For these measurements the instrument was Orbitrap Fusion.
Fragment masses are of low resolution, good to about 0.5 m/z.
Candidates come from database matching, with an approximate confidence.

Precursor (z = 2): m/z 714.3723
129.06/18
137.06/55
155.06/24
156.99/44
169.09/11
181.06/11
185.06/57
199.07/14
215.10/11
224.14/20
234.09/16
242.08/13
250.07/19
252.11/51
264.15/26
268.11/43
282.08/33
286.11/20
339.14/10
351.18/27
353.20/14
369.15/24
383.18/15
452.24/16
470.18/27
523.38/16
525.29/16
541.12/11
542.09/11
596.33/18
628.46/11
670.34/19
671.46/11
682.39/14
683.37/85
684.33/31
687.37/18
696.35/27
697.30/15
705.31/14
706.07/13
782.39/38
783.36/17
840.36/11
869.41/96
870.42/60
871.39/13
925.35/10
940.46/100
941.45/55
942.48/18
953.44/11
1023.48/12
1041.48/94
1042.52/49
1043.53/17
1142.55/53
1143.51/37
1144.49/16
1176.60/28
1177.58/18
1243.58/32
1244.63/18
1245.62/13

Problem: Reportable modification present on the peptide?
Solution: Yes. Modification entry: a heavy SILAC label on R15.

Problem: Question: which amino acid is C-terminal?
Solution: Arginine [R].

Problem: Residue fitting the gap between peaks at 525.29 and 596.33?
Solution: They sit 71.04 apart, and that matches alanine (A) (residue mass 71.04).

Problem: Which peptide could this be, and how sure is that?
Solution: SPTTTASVSATAAPR[+10.0083] (confidence 99%)

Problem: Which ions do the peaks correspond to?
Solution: 156.99 [a2], 185.06 [y1 or b2], 264.15 [y2-H2O], 268.11 [b3-H2O], 282.08 [y2], 286.11 [b3], 353.20 [y3], 369.15 [b4-H2O], 470.18 [b5-H2O], 525.29 [y5], 541.12 [b6-H2O], 596.33 [y6], 683.37 [y7], 684.33 [y7 isotope], 705.31 [parent-H2O²⁺], 782.39 [y8], 783.36 [y8 isotope], 869.41 [y9], 870.42 [y9 isotope], 940.46 [y10], 941.45 [y10 isotope], 1023.48 [y11-H2O], 1041.48 [y11], 1042.52 [y11 isotope], 1142.55 [y12], 1143.51 [y12 isotope], 1243.58 [y13], 1244.63 [y13 isotope]